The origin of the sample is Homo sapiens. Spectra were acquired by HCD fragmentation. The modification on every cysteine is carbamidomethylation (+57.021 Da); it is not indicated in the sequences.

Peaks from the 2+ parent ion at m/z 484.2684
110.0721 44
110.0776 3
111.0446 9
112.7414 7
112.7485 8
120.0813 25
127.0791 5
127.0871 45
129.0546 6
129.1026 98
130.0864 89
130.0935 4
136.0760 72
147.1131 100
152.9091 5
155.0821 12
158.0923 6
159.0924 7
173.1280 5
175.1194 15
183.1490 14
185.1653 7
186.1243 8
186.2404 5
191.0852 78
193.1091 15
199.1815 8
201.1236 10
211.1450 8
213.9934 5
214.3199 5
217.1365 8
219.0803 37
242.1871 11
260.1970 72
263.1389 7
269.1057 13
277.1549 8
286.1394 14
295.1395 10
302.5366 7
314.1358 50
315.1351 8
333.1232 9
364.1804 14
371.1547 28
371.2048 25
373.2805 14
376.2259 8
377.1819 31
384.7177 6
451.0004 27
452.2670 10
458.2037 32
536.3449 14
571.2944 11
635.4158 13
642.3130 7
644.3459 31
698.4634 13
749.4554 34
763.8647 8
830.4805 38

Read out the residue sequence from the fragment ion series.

The neutral mass of the precursor (m/z 484.2684, 2+) is 966.522 Da.

In the y series, reading runs from the C-terminus and begins at water plus a proton (19.018):
y1 147.1131: +128.0953 = K
y2 260.1970: +113.0839 = L/I
y3 373.2805: +113.0835 = L/I
y4 536.3449: +163.0644 = Y
y5 635.4158: +99.0709 = V
y6 749.4554: +114.0396 = N
MH+ - last y ion: 218.07 = a gap that could be A + M(+15.99), or M + S

Stepping through the b ions from the N-terminus, beginning from a proton (1.007):
b2 219.0803: +218.0730 = a gap that could be A + M(+15.99), or M + S
b3 333.1232: +114.0429 = N

Together the steps give [218.0730 Da]NVYLLK, with each open stretch written as its mass. Any L could be I.

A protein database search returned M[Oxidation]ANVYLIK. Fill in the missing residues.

218.0730 Da is M[Oxidation]A, whose residues add up to 218.073.
Peptide mass: 966.521 Da (calculated).

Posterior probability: 0.99
Fragment ions:
147.1131 y(1)
260.1970 y(2)
373.2805 y(3)
536.3449 y(4)
635.4158 y(5)
749.4554 y(6)
219.0803 b(2)
333.1232 b(3)
129.1026 y(1)-H2O
130.0864 y(1)-NH3
242.1871 y(2)-H2O
155.0821 b(2)-CH4SO
644.3459 b(6)-CH4SO
191.0852 a(2)
452.2670 precursor-CH4SO 2+
376.2259 int(VYL)
377.1819 int(NVY)
136.0760 immonium Y